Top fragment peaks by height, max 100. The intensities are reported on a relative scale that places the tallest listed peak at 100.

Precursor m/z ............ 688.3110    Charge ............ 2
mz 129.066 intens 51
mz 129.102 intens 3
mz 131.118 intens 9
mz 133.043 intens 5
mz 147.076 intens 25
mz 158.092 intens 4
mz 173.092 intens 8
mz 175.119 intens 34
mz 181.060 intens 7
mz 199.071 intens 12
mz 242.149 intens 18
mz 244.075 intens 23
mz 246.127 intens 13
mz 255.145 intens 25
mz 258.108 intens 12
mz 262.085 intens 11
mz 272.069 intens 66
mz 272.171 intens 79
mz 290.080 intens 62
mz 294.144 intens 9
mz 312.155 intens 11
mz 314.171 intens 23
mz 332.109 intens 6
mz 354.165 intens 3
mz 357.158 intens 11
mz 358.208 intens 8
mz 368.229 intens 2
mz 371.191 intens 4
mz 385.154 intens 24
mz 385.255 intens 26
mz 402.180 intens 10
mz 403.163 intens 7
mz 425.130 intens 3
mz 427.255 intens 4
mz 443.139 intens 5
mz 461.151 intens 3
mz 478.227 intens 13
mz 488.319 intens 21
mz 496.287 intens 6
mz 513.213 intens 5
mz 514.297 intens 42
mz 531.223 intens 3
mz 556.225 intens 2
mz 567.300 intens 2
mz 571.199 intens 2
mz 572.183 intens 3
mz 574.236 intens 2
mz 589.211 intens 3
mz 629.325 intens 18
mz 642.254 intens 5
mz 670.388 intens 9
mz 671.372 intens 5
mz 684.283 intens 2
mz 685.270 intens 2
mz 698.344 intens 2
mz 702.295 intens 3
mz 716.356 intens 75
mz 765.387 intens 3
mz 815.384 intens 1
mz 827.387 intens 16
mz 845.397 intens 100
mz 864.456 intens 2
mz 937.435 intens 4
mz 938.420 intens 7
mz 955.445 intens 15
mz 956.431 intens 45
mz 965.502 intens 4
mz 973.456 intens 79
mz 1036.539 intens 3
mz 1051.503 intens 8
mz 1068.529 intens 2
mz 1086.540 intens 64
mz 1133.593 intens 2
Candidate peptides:
- EC[+57.0215]LQESDEIPR	0.99
PTMs: carbamidomethylation on C2; Mass error: -0.8 ppm; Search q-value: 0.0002; Source protein: Intraflagellar transport protein 52 homolog (IFT52, Q9Y366); Species: Homo sapiens; Precursor neutral mass: 1374.607 Da
Annotation:
* 133.04 = immonium C(cam)
* 158.09 = y1-NH3
* 175.12 = y1
* 242.15 = int. LQ
* 255.15 = y2-NH3
* 258.11 = int. QE
* 262.09 = a2
* 272.07 = b2-H2O
* 272.17 = y2
* 290.08 = b2
* 332.11 = int. ESD
* 368.23 = y3-NH3
* 371.19 = int. LQE
* 385.15 = b3-H2O
* 385.26 = y3
* 402.18 = int. C[+57.0215]LQ
* 403.16 = b3
* 461.15 = int. ESDE
* 478.23 = y8-H2O²⁺
* 496.29 = y4-H2O
* 513.21 = b4-H2O
* 514.30 = y4
* 531.22 = b4
* 629.33 = y5
* 642.25 = b5-H2O
* 698.34 = y6-H2O
* 716.36 = y6
* 827.39 = y7-H2O
* 845.40 = y7
* 955.45 = y8-H2O
* 956.43 = y8-NH3
* 973.46 = y8
* 1068.53 = y9-H2O
* 1086.54 = y9

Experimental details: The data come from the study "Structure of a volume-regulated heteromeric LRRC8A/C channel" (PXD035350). The study covers Homo sapiens and Mus musculus. The proteins underwent trypsin digestion. Analysis was carried out on Orbitrap Exploris 480.